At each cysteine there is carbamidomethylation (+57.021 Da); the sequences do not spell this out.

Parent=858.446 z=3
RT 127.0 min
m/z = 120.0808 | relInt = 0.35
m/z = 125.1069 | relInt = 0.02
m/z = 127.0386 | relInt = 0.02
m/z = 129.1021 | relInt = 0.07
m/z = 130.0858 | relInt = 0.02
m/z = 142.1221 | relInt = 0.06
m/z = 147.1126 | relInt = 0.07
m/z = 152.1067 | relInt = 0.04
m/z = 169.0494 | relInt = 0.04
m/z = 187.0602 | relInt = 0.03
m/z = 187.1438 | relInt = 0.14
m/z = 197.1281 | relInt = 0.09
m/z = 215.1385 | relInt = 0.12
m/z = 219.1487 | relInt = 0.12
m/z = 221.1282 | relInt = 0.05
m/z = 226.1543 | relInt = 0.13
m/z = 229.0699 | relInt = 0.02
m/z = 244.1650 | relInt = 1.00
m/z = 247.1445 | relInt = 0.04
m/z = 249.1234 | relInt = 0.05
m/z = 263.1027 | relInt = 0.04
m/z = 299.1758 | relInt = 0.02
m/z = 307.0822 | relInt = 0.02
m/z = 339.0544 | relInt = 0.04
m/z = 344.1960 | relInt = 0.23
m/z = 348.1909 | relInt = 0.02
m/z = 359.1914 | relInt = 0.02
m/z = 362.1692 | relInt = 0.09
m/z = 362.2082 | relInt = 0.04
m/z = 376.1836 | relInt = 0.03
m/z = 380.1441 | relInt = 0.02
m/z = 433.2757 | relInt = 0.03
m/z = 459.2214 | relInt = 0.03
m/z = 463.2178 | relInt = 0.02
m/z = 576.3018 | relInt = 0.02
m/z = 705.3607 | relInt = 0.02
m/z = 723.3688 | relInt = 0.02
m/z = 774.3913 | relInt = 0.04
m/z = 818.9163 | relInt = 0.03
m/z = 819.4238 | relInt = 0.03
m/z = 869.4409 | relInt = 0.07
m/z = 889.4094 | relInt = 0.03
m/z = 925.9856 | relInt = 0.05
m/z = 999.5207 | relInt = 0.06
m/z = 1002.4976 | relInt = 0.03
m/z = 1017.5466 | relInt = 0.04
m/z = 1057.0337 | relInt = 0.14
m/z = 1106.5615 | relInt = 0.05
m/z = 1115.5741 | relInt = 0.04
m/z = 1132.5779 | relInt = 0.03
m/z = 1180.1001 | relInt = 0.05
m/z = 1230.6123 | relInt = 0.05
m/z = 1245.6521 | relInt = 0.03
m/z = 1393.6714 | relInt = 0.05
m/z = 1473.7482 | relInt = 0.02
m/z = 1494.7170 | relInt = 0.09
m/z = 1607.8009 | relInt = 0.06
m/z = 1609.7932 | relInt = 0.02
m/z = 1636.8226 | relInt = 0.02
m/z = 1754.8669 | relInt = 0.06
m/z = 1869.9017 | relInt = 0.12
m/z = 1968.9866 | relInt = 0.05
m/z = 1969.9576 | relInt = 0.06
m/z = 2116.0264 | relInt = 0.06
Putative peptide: LTFVDFLTYDILDQNRIFDPK (0.99)
Calculated monoisotopic mass: 2572.3213 Da; Species: Homo sapiens; Residues whose order the peaks leave open: D10-I11, Q14-F18
Peak identities:
y2: 244.17
F immonium: 120.08
b3-H2O: 344.20
a2: 187.14
y17++: 1057.03
y2-H2O: 226.15
int(FV-CO): 219.15
b2: 215.14
int(FVD): 362.17
b2-H2O: 197.13
y1-H2O: 129.10
y14++: 869.44
y1: 147.11
y16++: 999.52
y15++: 925.99
int(TF-CO): 221.13
y18++: 1106.56
y19++: 1180.10
int(TF): 249.12
y20++: 1230.61
b3: 362.21
int(DF): 263.10
y8: 1017.55
int(FV): 247.14
y9: 1132.58
y13++ isotope: 819.42
y10: 1245.65
y13++: 818.92
int(DFL): 376.18
y12: 1473.75
b6-H2O: 705.36
b6: 723.37
y3: 359.19
int(TYD): 380.14
int(TFVD): 463.22
y13: 1636.82
y1-NH3: 130.09
int(TFV): 348.19
b5: 576.30

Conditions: Taxonomy: Homo sapiens. The sample: strain: HEK293; material: cells; method: affinity purification LC-MS/MS, Q Exactive. Digested with trypsin. Dissociation method: HCD.